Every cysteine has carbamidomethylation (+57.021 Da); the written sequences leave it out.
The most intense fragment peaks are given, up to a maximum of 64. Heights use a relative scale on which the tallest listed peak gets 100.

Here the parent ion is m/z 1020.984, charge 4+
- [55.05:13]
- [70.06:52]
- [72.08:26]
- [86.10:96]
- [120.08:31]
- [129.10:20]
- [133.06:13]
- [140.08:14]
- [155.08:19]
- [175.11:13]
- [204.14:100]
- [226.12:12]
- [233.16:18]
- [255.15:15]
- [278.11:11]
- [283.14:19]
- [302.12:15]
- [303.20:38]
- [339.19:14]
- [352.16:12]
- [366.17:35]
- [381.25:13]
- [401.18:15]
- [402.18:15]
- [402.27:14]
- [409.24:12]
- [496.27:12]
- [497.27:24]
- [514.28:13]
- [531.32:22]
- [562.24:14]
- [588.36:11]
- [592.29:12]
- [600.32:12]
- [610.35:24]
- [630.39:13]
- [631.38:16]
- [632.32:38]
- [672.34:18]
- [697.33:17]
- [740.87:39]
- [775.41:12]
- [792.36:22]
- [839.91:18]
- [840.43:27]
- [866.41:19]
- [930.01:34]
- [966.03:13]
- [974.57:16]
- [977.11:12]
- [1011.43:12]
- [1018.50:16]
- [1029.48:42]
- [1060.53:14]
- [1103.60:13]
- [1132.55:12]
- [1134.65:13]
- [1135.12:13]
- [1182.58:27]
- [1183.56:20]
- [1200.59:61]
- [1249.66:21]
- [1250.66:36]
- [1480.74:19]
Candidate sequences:
1) DWVLGTPEGTWVSMGVYSDGSYNVPAGLIYSFPVTCR (low, 60%)
2) anything else (low, 40%)
Fragment ions:
- [55.05:13] unassigned
- [70.06:52] imm P
- [72.08:26] imm V
- [86.10:96] imm L/I
- [120.08:31] imm F
- [129.10:20] unassigned
- [133.06:13] unassigned
- [140.08:14] unassigned
- [155.08:19] unassigned
- [175.11:13] unassigned
- [204.14:100] unassigned
- [226.12:12] internal-PAG
- [233.16:18] unassigned
- [255.15:15] unassigned
- [278.11:11] unassigned
- [283.14:19] unassigned
- [302.12:15] b2
- [303.20:38] unassigned
- [339.19:14] unassigned
- [352.16:12] unassigned
- [366.17:35] unassigned
- [381.25:13] unassigned
- [401.18:15] b3
- [402.18:15] unassigned
- [402.27:14] unassigned
- [409.24:12] unassigned
- [496.27:12] unassigned
- [497.27:24] unassigned
- [514.28:13] unassigned
- [531.32:22] unassigned
- [562.24:14] unassigned
- [588.36:11] unassigned
- [592.29:12] unassigned
- [600.32:12] unassigned
- [610.35:24] unassigned
- [630.39:13] unassigned
- [631.38:16] unassigned
- [632.32:38] y5
- [672.34:18] b6
- [697.33:17] unassigned
- [740.87:39] y13²⁺
- [775.41:12] unassigned
- [792.36:22] unassigned
- [839.91:18] unassigned
- [840.43:27] unassigned
- [866.41:19] y7
- [930.01:34] unassigned
- [966.03:13] unassigned
- [974.57:16] unassigned
- [977.11:12] unassigned
- [1011.43:12] unassigned
- [1018.50:16] unassigned
- [1029.48:42] y8
- [1060.53:14] unassigned
- [1103.60:13] unassigned
- [1132.55:12] unassigned
- [1134.65:13] unassigned
- [1135.12:13] unassigned
- [1182.58:27] unassigned
- [1183.56:20] y21²⁺
- [1200.59:61] unassigned
- [1249.66:21] unassigned
- [1250.66:36] unassigned
- [1480.74:19] y13
Probable second peptide in the scan: LGYGEQGSPPTIPGGATLIFETELVEVVGK (3+, m/z 1020.21): y2 at 204.14, y3 at 303.20, y4 at 402.27, y5 at 531.32, b12 at 1200.59, y11 at 1249.66

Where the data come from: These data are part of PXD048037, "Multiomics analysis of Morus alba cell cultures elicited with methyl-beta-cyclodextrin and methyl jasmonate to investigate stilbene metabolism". Sample from Morus alba. Experimental condition: material: suspension culture cells; extract: total protein, phenol extraction, tryptic digest; treatment: control (unelicited); time: 72 h. The proteins were cleaved with trypsin. Instrument: 6550 iFunnel Q-TOF LC/MS; fragmentation: CID.